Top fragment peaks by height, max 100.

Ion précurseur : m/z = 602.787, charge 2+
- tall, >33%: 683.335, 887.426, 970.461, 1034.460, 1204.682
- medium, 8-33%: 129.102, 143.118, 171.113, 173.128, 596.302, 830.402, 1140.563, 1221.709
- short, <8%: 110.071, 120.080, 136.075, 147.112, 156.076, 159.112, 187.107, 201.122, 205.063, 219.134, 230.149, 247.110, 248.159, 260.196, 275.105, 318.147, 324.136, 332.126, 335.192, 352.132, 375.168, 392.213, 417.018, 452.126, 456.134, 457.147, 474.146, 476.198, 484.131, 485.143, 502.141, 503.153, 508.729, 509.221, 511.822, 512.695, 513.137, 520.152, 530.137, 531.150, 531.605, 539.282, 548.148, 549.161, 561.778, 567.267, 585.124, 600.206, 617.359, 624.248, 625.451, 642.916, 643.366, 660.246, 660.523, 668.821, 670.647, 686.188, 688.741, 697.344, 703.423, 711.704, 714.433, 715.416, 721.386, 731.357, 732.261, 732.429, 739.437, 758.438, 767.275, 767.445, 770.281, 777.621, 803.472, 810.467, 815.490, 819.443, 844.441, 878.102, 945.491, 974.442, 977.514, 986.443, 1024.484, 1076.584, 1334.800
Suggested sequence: AVM[Oxidation]GFSGFGSTK
Reliability: very high
Modified residues: oxidation on M3 | Elemental formula: C53H81N13O17S | Theoretical neutral mass: 1203.5594 Da | Protein: Zinc finger matrin-type protein 2 (ZMAT2, Q96NC0) | Position in protein: 185-196 | Protein's organism: Homo sapiens | Neutral mass: 1203.559 Da | Order not fixed by the main ion series: none
Assignments: {"120.080": "imm. F", "129.102": "y1-18", "143.118": "a2", "147.112": "y1", "171.113": "b2", "205.063": "int. M[Oxidation]G", "230.149": "y2-18", "247.110": "int. VM[Oxidation]", "248.159": "y2", "318.147": "b3", "335.192": "y3", "352.132": "int. M[Oxidation]GF", "375.168": "b4", "392.213": "y4", "508.729": "y10-18(2+)", "509.221": "y10-17(2+)", "539.282": "y5", "567.267": "y11(2+)", "596.302": "y6", "683.335": "y7", "830.402": "y8", "887.426": "y9", "970.461": "y10-64", "1034.460": "y10"}

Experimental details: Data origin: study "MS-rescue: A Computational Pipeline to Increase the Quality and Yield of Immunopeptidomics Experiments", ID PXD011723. This one is from Homo sapiens. Sample details: strain: Jurkat; material: cells; health: T-cell acute lymphoblastic leukemia; treatment: lysis with Triton X-100; dose: 0.113% (w/v); detergent concentration: high relative to critical micelle concentration; extract: HLA class I immunoprecipitation (W6/32); fraction: pooled odd fractions. No protease was used to prepare these peptides. Spectrometer: Orbitrap Fusion Lumos.